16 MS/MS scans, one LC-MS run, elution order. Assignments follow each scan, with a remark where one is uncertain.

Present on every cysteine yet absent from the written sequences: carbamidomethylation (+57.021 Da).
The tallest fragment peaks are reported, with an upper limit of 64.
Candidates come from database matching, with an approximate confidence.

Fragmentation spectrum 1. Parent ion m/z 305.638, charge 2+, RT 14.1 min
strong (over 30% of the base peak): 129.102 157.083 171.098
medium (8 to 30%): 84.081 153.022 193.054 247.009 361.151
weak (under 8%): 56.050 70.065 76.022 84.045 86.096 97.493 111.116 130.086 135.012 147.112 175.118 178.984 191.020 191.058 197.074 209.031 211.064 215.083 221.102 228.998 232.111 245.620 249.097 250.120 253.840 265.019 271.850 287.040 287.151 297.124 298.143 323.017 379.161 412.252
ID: no reliable match

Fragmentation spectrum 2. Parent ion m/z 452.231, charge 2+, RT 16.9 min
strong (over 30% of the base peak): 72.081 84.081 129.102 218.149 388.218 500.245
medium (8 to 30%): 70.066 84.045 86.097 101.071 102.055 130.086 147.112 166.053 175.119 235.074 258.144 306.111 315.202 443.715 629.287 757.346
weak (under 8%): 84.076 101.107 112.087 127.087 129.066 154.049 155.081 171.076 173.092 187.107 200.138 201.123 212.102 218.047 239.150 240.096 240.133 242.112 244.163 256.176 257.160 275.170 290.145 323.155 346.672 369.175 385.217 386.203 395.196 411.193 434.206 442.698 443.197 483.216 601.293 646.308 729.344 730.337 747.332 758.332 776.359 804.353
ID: RVEDEQK (confidence 0.85)
Mods: none
Elemental formula: C36H62N12O15
Bonds covered: 5 of 6
Order taken from the database: R1-V2
Peak identities: imm V 72.081, imm E-H2O 84.045, imm K-NH3 84.081, imm Q 101.071, imm K 101.107, imm E 102.055, imm R-NH3 112.087, y1-H2O 129.102, y1-NH3 130.086, y1 147.112, b2-NH3 239.150, b4-NH3²⁺ 242.112, b2 256.176, y2-H2O 257.160, y2-NH3 258.144, y2 275.170, b3 385.217, y3-H2O 386.203, prec-NH3²⁺ 443.715, b4-NH3 483.216, b4 500.245, a5 601.293, b5 629.287, y6-H2O 729.344, b6 757.346

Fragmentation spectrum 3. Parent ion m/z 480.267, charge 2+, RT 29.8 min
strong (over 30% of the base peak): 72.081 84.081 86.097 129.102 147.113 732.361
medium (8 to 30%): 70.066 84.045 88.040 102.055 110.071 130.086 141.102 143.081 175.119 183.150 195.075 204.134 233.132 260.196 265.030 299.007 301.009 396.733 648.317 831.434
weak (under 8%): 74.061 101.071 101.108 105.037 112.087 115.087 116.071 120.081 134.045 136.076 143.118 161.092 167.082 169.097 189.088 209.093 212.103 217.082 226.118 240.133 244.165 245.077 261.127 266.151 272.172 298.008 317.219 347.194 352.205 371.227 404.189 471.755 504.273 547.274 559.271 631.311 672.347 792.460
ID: KVTNINDR (confidence 0.85)
Mods: none
Elemental formula: C39H70N14O14
Bonds covered: 5 of 7
Order taken from the database: N4-I5, N6-D7
Peak identities: imm V 72.081, imm T 74.061, imm K-NH3 84.081, imm L/I 86.097, imm D 88.040, a1 101.108, imm R-NH3 112.087, y1 175.119, y3 404.189, prec-NH3²⁺ 471.755, y5 631.311, y6 732.361, y7 831.434

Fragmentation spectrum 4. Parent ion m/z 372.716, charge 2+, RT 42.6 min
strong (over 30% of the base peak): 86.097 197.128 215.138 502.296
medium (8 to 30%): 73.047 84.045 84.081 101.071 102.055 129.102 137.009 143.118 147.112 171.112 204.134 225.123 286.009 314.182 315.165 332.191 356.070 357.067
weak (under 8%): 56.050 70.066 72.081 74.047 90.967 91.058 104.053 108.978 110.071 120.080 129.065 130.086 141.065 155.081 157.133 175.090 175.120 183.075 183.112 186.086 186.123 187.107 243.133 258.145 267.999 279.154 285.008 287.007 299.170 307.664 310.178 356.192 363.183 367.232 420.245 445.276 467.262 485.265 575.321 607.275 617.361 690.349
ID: ELGLQGK (confidence 0.90)
Mods: none
Elemental formula: C32H57N9O11
Bonds covered: 5 of 6
Order taken from the database: E1-L2
Peak identities: imm E-H2O 84.045, imm K-NH3 84.081, imm L/I 86.097, imm Q 101.071, a1 102.055, y1-H2O 129.102, y1-NH3 130.086, internal LG-CO 143.118, y1 147.112, internal LG 171.112, internal QG 186.086, y2-H2O 186.123, y2-NH3 187.107, y2 204.134, a2 215.138, b2-H2O 225.123, b2 243.133, internal GLQ 299.170, y3-H2O 314.182, y3-NH3 315.165, y3 332.191, internal GLQG 356.192, y4 445.276, y5-NH3 485.265, y5 502.296

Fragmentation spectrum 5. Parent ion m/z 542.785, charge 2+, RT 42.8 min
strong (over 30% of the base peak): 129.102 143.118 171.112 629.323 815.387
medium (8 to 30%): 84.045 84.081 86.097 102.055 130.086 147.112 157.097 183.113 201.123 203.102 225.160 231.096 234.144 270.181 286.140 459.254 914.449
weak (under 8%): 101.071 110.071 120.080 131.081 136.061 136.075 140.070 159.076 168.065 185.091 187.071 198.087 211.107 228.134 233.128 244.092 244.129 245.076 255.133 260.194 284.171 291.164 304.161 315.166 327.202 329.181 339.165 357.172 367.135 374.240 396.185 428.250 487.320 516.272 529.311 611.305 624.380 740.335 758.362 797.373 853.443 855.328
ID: none found

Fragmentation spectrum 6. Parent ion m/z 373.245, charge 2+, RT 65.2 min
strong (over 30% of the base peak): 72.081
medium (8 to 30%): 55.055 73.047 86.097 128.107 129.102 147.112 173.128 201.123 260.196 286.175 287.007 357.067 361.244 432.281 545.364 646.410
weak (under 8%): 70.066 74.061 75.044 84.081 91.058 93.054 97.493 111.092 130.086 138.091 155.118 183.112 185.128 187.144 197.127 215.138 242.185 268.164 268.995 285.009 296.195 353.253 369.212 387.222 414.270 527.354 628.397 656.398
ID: VTLATLK (confidence 0.95)
Mods: none
Elemental formula: C34H64N8O10
Bonds covered: 6 of 6
Order taken from the database: none
Peak identities: imm V 72.081, imm T 74.061, imm K-NH3 84.081, imm L/I 86.097, y1-H2O 129.102, y1-NH3 130.086, y1 147.112, a2 173.128, b2-H2O 183.112, internal LA 185.128, internal TL-CO 187.144, internal TL-H2O 197.127, b2 201.123, internal TL 215.138, y2-H2O 242.185, y2 260.196, internal TLA-H2O 268.164, internal TLA 286.175, b3-H2O 296.195, y3 361.244, internal TLAT 387.222, y4-H2O 414.270, y4 432.281, y5-H2O 527.354, y5 545.364, y6-H2O 628.397, y6 646.410

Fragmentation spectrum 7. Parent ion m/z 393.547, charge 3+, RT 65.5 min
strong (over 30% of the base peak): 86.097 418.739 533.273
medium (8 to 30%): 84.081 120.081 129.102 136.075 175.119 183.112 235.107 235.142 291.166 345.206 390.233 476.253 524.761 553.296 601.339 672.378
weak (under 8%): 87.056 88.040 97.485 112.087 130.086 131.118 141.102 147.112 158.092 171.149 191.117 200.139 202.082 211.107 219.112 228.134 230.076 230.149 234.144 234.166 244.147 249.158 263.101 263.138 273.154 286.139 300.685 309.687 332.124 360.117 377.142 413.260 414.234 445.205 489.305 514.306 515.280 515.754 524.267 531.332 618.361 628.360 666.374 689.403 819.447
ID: no peptide assigned

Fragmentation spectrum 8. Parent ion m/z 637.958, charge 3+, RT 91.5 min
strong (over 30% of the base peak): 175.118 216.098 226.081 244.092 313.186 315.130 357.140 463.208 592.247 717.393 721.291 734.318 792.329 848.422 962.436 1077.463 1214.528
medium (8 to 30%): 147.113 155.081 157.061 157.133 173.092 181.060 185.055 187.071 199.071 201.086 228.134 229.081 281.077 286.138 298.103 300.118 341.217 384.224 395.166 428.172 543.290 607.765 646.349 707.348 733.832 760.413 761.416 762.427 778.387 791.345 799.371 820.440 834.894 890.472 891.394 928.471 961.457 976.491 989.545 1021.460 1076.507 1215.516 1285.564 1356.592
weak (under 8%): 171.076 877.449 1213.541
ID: none found

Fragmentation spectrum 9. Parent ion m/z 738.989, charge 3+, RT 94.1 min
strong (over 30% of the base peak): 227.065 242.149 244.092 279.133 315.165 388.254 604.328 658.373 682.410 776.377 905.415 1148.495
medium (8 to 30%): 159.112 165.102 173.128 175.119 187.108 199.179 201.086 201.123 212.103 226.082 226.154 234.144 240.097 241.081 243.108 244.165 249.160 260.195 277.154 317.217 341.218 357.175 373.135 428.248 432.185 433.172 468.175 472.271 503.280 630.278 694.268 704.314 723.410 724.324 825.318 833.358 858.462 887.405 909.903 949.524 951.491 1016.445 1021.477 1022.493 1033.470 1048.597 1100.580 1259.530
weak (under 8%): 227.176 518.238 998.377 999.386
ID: not identified
Some peaks fit a peptide that may have been co-isolated: DQEGYTMLQDQEGDTDAGLK/3 at m/z 738.66, with b2 244.092, y2 260.195, y3 317.217, b3 373.135, y4 388.254, y5 503.280, y6 604.328, b6 694.268, y8 776.377, y9 905.415

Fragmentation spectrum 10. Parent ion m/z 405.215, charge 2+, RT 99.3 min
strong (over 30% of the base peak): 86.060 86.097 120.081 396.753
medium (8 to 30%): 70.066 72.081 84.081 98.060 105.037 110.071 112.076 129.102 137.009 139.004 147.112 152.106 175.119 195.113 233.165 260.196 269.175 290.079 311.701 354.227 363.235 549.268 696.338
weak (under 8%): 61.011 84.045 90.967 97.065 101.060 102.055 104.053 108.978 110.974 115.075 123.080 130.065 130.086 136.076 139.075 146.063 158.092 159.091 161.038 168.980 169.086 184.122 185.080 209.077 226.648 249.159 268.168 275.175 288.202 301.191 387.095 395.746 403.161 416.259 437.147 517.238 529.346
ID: not identified

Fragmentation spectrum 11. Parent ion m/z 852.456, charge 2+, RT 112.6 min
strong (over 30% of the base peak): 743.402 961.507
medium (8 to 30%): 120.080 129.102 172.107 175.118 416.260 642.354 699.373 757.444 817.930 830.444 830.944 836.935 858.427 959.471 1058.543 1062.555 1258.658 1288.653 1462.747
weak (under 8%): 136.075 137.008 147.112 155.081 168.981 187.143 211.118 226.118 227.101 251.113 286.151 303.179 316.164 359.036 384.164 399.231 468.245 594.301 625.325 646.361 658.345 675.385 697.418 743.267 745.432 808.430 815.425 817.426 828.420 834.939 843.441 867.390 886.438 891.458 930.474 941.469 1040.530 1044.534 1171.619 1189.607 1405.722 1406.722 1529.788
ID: not identified

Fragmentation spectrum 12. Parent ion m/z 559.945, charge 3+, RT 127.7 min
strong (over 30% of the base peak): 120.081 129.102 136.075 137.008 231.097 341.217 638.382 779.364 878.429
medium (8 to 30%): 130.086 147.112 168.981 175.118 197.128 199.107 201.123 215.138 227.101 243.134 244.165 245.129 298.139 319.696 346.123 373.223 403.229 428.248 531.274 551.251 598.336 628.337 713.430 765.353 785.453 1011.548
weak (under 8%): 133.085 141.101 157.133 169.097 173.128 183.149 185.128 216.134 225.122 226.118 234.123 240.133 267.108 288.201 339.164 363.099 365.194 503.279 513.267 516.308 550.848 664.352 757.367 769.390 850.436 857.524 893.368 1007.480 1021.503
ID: not identified

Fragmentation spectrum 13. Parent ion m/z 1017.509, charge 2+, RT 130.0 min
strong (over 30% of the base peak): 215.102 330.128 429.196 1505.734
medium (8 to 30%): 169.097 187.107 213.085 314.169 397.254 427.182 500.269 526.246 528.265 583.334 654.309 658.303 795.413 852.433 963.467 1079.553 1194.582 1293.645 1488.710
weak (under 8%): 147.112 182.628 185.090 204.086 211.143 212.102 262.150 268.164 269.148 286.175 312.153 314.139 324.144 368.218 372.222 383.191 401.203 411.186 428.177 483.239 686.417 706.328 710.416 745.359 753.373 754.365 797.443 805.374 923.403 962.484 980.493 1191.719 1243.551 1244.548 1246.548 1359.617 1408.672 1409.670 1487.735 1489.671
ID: no reliable match

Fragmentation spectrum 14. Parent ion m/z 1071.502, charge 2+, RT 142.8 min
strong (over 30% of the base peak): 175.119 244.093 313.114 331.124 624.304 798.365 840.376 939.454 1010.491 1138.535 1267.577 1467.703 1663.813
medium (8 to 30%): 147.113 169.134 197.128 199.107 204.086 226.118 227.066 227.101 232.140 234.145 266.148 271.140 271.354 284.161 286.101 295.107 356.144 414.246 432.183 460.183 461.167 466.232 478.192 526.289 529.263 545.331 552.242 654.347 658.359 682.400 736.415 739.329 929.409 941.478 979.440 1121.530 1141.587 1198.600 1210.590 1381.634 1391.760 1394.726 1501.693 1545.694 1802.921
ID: no peptide assigned

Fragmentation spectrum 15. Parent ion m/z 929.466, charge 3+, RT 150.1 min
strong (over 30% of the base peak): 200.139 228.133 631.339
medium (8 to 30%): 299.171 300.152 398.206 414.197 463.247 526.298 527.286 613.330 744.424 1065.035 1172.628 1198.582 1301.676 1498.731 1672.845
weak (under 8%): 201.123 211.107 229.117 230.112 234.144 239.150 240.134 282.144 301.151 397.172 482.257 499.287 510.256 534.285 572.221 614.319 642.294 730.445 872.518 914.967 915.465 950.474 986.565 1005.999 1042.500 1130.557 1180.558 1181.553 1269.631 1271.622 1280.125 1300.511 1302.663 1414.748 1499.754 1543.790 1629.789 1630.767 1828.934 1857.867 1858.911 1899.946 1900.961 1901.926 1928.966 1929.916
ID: NIADLMTQAGVEELEGENKIPATQKS (confidence 0.99)
Mods: none
Elemental formula: C117H196N32O44S
Bonds covered: 19 of 25
Order taken from the database: N1-I2, T7-Q8, G10-V11, G16-E17, T23-Q24, K25-S26
Peak identities: a2 200.139, internal DL-CO 201.123, b2-NH3 211.107, b2 228.133, internal DL 229.117, internal TQ 230.112, y2 234.144, b3-NH3 282.144, b3 299.171, internal IAD 300.152, internal TQA 301.151, b4-NH3 397.172, internal PATQ 398.206, b4 414.197, y4 463.247, a5 499.287, b5-NH3 510.256, internal PATQK 526.298, b5 527.286, y5 534.285, y6-H2O 613.330, y6-NH3 614.319, y6 631.339, y7 744.424, y8 872.518, y17²⁺ 914.967, y17²⁺ 13C 915.465, y18²⁺ 950.474, y9 986.565, y19-NH3²⁺ 1005.999, y20²⁺ 1065.035, y21²⁺ 1130.557, y11 1172.628, y24-NH3²⁺ 1271.622, y24²⁺ 1280.125, y12 1301.676, y13 1414.748, y14 1543.790, y15 1672.845, y17 1828.934, y18 1899.946, y18 13C 1900.961

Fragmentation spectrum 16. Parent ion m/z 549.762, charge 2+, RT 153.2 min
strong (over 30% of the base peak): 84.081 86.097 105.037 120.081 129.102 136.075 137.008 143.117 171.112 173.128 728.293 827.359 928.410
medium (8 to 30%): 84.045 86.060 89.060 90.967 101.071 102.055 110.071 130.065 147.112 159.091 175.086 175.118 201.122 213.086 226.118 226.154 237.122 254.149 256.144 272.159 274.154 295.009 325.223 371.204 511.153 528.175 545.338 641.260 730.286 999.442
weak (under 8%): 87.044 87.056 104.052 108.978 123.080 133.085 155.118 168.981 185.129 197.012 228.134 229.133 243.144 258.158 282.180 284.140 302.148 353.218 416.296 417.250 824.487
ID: LGTS[Phospho]DEKLR (confidence 0.40)
Peak identities: imm E-H2O 84.045, imm K-NH3 84.081, imm L/I 86.097, imm E 102.055, a2 143.117, b2 171.112, y1 175.118, b3-H2O 254.149, b3 272.159, y3 416.296, y4 545.338, y6 827.359, y7 928.410

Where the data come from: The study's record names Macaca mulatta and Rattus norvegicus. Conditions of this sample: material: dorsolateral prefrontal cortex; time: 25.3 years of age; age group: aged; extract: heat-stable fraction, total lysate (unenriched). Digested with trypsin. MS/MS acquired on Q Exactive.